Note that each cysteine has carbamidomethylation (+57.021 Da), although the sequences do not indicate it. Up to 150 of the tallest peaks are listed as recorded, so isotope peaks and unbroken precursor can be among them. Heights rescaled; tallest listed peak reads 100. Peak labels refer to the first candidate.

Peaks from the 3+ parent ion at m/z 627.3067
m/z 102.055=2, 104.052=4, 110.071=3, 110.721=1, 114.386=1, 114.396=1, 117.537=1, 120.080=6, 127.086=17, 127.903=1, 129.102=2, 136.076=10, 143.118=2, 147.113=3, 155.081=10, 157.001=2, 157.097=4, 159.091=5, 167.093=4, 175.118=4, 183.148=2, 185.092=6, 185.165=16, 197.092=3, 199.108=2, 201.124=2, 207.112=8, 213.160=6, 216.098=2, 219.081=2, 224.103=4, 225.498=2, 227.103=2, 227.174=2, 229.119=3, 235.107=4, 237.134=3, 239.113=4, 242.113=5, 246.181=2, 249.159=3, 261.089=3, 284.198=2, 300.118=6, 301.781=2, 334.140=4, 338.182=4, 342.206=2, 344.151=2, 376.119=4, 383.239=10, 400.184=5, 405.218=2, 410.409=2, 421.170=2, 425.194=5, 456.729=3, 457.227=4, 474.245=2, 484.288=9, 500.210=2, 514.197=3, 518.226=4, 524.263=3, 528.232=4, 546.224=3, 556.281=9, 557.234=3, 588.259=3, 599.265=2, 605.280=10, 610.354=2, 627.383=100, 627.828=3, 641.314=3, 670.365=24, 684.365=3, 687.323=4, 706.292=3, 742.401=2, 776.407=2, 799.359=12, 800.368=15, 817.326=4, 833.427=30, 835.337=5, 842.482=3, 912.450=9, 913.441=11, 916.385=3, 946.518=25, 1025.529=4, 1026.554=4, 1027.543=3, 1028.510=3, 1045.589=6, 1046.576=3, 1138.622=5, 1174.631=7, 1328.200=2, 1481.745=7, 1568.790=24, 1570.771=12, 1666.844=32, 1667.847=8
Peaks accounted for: 147.113 is y1, 246.181 is y2, 383.239 is y3, 484.288 is y4, 670.365 is y5, 833.427 is y6, 946.518 is y7, 1045.589 is y8, 1174.631 is y9, 155.081 is b2, 242.113 is b3, 706.292 is b7, 835.337 is b8, 129.102 is y1-H2O, 224.103 is b3-H2O, 557.234 is b6-H2O, 817.326 is b8-H2O, 916.385 is b9-H2O, 127.086 is a2, 334.140 is int FAD, 338.182 is int THV, 376.119 is int DME, 421.170 is int SFAD, 425.194 is int WTH, 518.226 is int PSFAD, 524.263 is int WTHV, 588.259 is int YWTH, 102.055 is immonium E, 104.052 is immonium M, 110.071 is immonium H, 120.080 is immonium F, 136.076 is immonium Y, 159.091 is immonium W
Leading candidate: GPSFADMEVLYWTHVK (prob. 99%)
Formula: C88H126N20O24S
Error: +0.4 ppm
Explained intensity: 35%
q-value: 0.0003
Order not shown by the fragments: G1-P2, F4-M7

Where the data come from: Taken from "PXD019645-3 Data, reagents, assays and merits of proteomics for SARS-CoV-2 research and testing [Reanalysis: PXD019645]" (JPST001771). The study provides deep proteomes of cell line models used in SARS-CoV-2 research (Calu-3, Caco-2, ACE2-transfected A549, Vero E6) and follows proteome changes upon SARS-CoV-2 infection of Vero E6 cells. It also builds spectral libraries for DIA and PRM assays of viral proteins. Conditions of this sample: material: cells. The sample was digested using trypsin. Tandem mass spectra were obtained on Orbitrap Fusion Lumos.